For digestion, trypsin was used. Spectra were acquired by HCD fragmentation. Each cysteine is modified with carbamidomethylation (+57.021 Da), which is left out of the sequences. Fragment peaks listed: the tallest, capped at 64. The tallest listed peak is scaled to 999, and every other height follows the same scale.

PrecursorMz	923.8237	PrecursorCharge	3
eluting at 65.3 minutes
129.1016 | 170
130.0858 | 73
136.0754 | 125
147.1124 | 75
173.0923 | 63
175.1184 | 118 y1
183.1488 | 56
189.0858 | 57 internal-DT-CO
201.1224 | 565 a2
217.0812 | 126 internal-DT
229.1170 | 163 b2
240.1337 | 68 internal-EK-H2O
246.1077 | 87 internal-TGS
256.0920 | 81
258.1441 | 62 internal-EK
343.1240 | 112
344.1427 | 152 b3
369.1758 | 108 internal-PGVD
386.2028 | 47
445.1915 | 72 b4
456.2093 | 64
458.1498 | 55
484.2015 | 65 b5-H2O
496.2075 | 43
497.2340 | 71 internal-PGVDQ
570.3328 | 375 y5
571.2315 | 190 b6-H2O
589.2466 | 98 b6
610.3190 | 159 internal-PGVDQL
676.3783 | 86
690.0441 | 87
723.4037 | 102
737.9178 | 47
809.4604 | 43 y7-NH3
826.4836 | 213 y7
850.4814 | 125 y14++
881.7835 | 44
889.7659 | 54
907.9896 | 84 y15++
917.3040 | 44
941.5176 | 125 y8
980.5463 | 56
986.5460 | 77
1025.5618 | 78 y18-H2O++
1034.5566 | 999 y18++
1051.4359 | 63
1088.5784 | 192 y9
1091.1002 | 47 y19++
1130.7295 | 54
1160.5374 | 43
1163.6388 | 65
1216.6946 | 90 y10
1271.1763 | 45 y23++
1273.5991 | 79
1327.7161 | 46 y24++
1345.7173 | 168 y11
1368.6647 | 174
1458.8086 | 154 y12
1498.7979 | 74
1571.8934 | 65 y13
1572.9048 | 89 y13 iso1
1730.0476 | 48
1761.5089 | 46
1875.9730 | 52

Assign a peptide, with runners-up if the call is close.
  DIDTGSIPGVDQLIEKFDQKPGLQR (prob. 0.99)

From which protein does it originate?
Cingulin-like protein 1 (CGNL1, Q0VF96), residues 344 to 368.